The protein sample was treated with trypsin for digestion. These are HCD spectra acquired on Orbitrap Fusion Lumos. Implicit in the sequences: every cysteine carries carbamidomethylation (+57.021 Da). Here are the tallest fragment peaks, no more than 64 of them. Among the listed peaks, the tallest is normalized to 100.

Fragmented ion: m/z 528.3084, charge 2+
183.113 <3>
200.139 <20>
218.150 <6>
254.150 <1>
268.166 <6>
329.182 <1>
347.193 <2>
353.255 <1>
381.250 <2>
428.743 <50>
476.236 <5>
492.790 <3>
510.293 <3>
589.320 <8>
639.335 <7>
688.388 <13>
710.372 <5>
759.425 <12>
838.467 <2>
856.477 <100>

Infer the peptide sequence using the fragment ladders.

The precursor ion at m/z 528.3084 carries charge 2+, so its neutral mass is 1054.602 Da.

From the C-terminus, the y series, with water plus one proton (19.018) as its origin:
y2 218.150: +199.132 = a gap (could be A + K, in either order)
y3 347.193: +129.043 = E
y4 476.236: +129.043 = E
y5 589.320: +113.084 = L/I
y6 688.388: +99.068 = V
y7 759.425: +71.037 = A
y8 856.477: +97.052 = P
Gap from the last y ion to MH+: 199.13 = a gap (could be A + K, in either order)

The b-ion series, read from the N-terminus, with a start of 1.007 (one proton):
b2 200.139: +199.132 = a gap (could be A + K, in either order)
b ion 838.467: +638.328 = residues not identified by this step
Going from the last b ion to the whole peptide (MH+ minus water): 199.13 = a gap (could be A + K, in either order)

These singly charged ions give only part of the sequence: [gap 199.132]PAVLEE[gap 199.132]. L is written for L/I.

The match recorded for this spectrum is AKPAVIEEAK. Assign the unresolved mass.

- AK: calculated 199.132, observed 199.132
- AK: calculated 199.132, observed 199.132
Whole peptide: calculated 1054.602 Da, measured 1054.602.

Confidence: 0.99
Peak annotations: 183.113 is b(2)-NH3+, 200.139 is b(2)+, 218.150 is y(2)+, 268.166 is int PAV, 329.182 is y(3)-H2O+, 347.193 is y(3)+, 381.250 is int PAVI, 428.743 is y(8)++, 476.236 is y(4)+, 492.790 is y(9)++, 510.293 is int PAVIE, 589.320 is y(5)+, 639.335 is int PAVIEE, 688.388 is y(6)+, 759.425 is y(7)+, 838.467 is b(8)+, 856.477 is y(8)+